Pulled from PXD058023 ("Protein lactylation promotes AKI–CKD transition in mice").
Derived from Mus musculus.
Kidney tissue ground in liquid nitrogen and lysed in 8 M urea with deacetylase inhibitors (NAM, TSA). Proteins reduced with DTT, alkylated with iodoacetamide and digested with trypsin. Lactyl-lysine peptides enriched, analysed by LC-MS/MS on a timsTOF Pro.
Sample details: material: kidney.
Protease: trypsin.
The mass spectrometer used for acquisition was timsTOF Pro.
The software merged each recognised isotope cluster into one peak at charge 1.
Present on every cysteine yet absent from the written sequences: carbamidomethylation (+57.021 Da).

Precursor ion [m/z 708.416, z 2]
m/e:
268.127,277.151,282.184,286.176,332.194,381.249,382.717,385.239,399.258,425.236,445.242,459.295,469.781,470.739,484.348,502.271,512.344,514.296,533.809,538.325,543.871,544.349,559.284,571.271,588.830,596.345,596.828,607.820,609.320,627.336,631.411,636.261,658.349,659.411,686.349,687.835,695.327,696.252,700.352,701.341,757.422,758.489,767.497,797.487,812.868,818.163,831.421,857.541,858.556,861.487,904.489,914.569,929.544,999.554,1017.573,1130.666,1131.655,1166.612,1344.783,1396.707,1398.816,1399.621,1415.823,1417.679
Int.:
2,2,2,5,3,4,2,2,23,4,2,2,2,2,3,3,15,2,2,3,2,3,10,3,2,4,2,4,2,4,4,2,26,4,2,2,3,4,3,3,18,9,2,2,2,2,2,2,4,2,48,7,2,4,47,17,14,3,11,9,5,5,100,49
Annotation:
- 1415.823: p
- 904.489: y10
- 1017.573: y11
- 658.349: y8
- 399.258: b3
- 757.422: y9
- 1130.666: y12
- 512.344: b4
- 1344.783: y13
- 559.284: y7
- 758.489: b6
- 914.569: b8
- 286.176: b2
- 659.411: b5
- 999.554: y11-18
- 381.249: b3-18
- 502.271: y6
- 484.348: a4
- 445.242: y5
- 459.295: int(IFVV)
- 857.541: b7
Proposed peptide: AK[+86.0368]IIFVVGGPGSGK
Est. probability: 90%
Could also be: none found
Backbone bonds with an ion: 9 of 13 | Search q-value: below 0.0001 | Protein's organism: Mus musculus | Order taken from the database: P10-K14